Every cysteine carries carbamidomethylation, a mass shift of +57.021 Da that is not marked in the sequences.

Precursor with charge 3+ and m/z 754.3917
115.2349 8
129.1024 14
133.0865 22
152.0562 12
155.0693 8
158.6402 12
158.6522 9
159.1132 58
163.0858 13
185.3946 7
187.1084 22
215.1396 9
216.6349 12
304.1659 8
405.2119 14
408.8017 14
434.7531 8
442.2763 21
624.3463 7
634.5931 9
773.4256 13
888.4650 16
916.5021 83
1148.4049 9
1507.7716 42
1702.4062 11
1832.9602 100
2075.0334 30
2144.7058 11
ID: SVDQPVQTGYKAVDSMIPIGR
Probability: 0.90
Elemental formula: C98H161N27O32S
Calculated monoisotopic mass: 2260.1522 Da
Mass error: +0.5 ppm
Matched intensity: 47%
Bond coverage: 6 of 20
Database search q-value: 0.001
Source protein: ATP synthase subunit alpha (atpA, P0ABB2)
Residues: 141-161
Organism: Escherichia coli
Residues the ladder does not order: S1-V2, D3-Q4, P5-Q7, T8-V13, S15-I17, P18-R21
Matched peaks: 159.1132 -> a2, 187.1084 -> b2, 442.2763 -> y4, 773.4256 -> y7, 888.4650 -> y8, 916.5021 -> y17++, 1507.7716 -> y14, 2075.0334 -> y19

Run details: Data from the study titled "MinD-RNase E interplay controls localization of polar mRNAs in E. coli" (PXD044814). Species: Escherichia coli. Conditions of this sample: strain: chi1488 (minicell-producing); material: minicells (cell poles); extract: anti-GFP pull-down of MS2-GFP-bound RNA, on-bead tryptic digest. Proteolysis: trypsin. The data come from Q Exactive Plus. Multiply charged fragments may be listed at their singly charged m/z, since the data were charge-deconvoluted.